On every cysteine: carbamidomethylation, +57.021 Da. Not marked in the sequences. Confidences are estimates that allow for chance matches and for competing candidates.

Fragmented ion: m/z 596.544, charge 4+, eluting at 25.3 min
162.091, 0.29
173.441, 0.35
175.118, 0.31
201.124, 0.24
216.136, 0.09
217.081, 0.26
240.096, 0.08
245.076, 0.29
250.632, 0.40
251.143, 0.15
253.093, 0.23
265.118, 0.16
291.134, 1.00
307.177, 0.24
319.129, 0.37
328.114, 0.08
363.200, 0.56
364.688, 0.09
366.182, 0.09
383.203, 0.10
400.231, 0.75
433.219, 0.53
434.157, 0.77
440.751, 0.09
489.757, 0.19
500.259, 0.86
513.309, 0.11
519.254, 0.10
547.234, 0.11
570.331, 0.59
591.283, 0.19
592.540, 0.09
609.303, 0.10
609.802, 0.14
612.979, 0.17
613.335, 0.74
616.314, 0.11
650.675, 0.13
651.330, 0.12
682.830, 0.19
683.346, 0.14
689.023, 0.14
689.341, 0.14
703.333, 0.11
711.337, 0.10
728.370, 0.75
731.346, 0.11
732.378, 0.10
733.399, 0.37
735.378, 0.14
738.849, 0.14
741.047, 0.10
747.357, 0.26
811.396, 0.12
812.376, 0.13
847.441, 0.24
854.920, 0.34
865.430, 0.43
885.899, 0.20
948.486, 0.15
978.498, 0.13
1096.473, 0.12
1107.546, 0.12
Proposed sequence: [Delta:H(2)C(2)]-YEDIKSKEEQELHDIHSTR
Certainty: 0.85
Matched intensity: 68%
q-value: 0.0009
Source protein: Neuronal membrane glycoprotein M6-a (Gpm6a, P35802)
Location: 251-269
Taxon: Mus musculus
Observed mass: 2382.147 Da
Ions assigned:
m/z 162.091: a1
m/z 175.118: y1
m/z 216.136: KS internal
m/z 217.081: ED-28 internal
m/z 245.076: ED internal
m/z 250.632: y4^2
m/z 253.093: HD internal
m/z 291.134: a2
m/z 307.177: y5^2
m/z 319.129: b2
m/z 363.200: y3
m/z 364.688: y6^2
m/z 433.219: y7^2
m/z 434.157: b3
m/z 489.757: y8^2
m/z 500.259: y4
m/z 547.234: b4
m/z 609.303: y10-18^2
m/z 609.802: y10-17^2
m/z 612.979: y15^3
m/z 613.335: y5
m/z 650.675: y16^3
m/z 682.830: y11^2
m/z 689.023: y17^3
m/z 703.333: b11^2
m/z 711.337: y6-17
m/z 728.370: y6
m/z 738.849: y12-17^2
m/z 747.357: y12^2
m/z 811.396: y13^2
m/z 854.920: y14^2
m/z 865.430: y7
m/z 885.899: b14^2
m/z 978.498: y8
m/z 1107.546: y9

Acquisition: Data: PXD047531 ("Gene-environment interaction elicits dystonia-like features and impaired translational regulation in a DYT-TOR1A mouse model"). Sample source (organism): Mus musculus. Sample conditions: material: cerebral cortex; treatment: naive (no nerve injury); fraction: 5. Proteolytic enzyme: trypsin. Instrument and fragmentation method: Orbitrap Fusion, HCD.